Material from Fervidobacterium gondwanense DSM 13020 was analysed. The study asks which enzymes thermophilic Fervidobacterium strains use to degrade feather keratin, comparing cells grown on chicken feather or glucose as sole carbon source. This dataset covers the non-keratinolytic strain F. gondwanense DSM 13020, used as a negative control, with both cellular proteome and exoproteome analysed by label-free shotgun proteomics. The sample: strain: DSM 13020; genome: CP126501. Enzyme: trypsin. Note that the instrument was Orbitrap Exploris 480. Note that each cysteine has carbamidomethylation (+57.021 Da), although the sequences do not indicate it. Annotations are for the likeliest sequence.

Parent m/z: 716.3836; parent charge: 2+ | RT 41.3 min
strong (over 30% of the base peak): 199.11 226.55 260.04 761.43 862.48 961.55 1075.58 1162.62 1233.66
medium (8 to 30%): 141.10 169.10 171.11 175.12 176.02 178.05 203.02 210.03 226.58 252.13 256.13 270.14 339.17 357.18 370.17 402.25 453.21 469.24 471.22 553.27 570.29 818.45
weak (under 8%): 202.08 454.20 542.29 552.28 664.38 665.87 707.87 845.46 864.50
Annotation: 175.12 [y1 +R], 402.25 [y3 +VQ], 664.38 [y5 +YV], 761.43 [y6 +P], 862.48 [y7 +T], 961.55 [y8 +V], 1075.58 [y9 +N], 1162.62 [y10 +S], 1233.66 [y11 +A], 665.87 [y12++ +P], 199.11 [b2 +TP], 270.14 [b3 +A], 357.18 [b4 +S], 471.22 [b5 +N], 570.29 [b6 +V], 845.46 [y7-NH3], 252.13 [b3-H2O], 339.17 [b4-H2O], 453.21 [b5-H2O], 454.20 [b5-NH3], 552.28 [b6-H2O], 171.11 [a2], 542.29 [a6], 707.87 [p-NH3++], 141.10 [int. PA-CO], 169.10 [int. PA], 202.08 [int. SN], 256.13 [int. PAS], 370.17 [int. PASN], 469.24 [int. PASNV]
Best match: TPASNVTPYVVQR (0.99)
Mods: none
Mass error: +0.6 ppm
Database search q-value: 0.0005
From protein: Ig-like domain-containing protein (SAMN02745226_01889, A0A1M7TDV6)
Residues: 412-424
Taxon: Fervidobacterium gondwanense